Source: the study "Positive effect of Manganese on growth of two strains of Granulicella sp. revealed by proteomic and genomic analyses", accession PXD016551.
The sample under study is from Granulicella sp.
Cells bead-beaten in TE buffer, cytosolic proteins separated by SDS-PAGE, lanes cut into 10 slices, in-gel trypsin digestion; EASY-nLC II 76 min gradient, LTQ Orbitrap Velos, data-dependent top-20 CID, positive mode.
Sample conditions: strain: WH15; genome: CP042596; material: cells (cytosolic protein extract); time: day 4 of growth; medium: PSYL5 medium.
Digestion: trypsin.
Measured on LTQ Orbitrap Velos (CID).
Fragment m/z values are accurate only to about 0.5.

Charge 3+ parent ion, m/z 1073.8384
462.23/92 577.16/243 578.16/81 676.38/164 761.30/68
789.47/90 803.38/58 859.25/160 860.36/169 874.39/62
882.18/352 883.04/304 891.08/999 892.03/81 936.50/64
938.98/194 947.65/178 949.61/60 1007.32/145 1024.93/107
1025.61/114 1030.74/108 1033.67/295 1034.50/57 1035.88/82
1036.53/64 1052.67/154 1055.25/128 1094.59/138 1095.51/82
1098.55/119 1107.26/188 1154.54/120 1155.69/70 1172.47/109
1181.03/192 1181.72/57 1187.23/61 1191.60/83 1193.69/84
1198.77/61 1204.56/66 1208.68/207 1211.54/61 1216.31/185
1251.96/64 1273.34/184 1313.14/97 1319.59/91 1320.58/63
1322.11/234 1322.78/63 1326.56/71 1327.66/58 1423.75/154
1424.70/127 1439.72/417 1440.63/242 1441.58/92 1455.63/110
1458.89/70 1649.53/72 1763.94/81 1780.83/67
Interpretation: DMKEQEVFFGDIPLM[+15.9949]SQNGTFIVN[+0.9840]GTER
Est. probability: 98%
PTMs: oxidation on M15 and deamidation on N24 | Monoisotopic mass: 3218.4900 Da | Error: +1.0 ppm | Matched intensity: 66% | Cleavages seen: 17 of 27 | Neutral mass: 3218.493 Da
Matched peaks: {"y16^2": 891.08, "b12": 1439.72, "y16-H2O^2": 882.18, "y19^2": 1033.67, "y5": 577.16, "b12 isotope": 1440.63, "b23^2": 1322.11, "y11": 1208.68, "y21^2": 1181.03, "y20^2": 1107.26, "b21^2": 1216.31, "y17^2": 947.65, "b7": 860.36, "y6": 676.38, "y13": 1423.75, "y10": 1094.59, "y13 isotope": 1424.70, "b9": 1154.54, "b23-H2O^2": 1313.14, "y4": 462.23, "y12-NH3": 1319.59, "y7": 789.47, "y11-NH3": 1191.60, "y27^3": 1035.88, "y10 isotope": 1095.51, "y5 isotope": 578.16, "b11": 1326.56, "b9 isotope": 1155.69, "b26^2": 1458.89, "b6": 761.30, "y16": 1780.83, "y8": 936.50, "y12-NH3 isotope": 1320.58, "b10": 1211.54, "b11 isotope": 1327.66}